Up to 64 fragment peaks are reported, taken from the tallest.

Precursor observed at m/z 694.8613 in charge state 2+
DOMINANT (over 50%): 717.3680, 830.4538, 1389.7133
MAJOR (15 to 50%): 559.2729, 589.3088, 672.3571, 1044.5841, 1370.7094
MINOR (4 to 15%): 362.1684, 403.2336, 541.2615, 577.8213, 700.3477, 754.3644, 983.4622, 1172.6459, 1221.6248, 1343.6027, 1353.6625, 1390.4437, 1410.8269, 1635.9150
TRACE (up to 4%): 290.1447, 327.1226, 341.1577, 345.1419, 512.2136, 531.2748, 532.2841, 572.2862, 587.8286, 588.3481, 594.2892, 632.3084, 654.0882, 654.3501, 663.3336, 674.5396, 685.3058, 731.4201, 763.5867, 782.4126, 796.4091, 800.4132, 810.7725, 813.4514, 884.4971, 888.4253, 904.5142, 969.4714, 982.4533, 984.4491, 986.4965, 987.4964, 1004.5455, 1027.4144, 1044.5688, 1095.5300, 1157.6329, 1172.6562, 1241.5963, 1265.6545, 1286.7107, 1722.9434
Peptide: DTQK[hydroxyisobutyryl]IQWIDR [90%]
Mods: hydroxyisobutyrylation on K4
Elemental formula: C61H97N17O20
Calculated monoisotopic mass: 1387.7096 Da
Precursor mass error: -1.1 ppm
Intensity explained: 54%
Cleavages seen: 7 of 9
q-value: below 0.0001
Protein match: Ubiquitin carboxyl-terminal hydrolase 9X (Usp9x, P70398)
Protein positions: 545-554
Protein's organism: Mus musculus
Observed mass: 1387.708 Da
Stretches of unproven order: D1-T2, D9-R10
Identified fragments: y2 at 290.1447, y3 at 403.2336, y4 at 589.3088, y5 at 717.3680, y6 at 830.4538, y7 at 1044.5841, y8 at 1172.6459, b3 at 345.1419, b4 at 559.2729, b5 at 672.3571, b6 at 800.4132, b7 at 986.4965, y4-NH3 at 572.2862, y5-NH3 at 700.3477, y8-H2O++ at 577.8213, b4-H2O at 541.2615, b5-H2O at 654.3501, b6-H2O at 782.4126, b7-NH3 at 969.4714, a4 at 531.2748

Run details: Sampled organism(s): Mus musculus. The proteins were cleaved with trypsin. The experiment used timsTOF Pro as its mass spectrometer. Charge deconvolution was applied to those fragments whose charge was readable.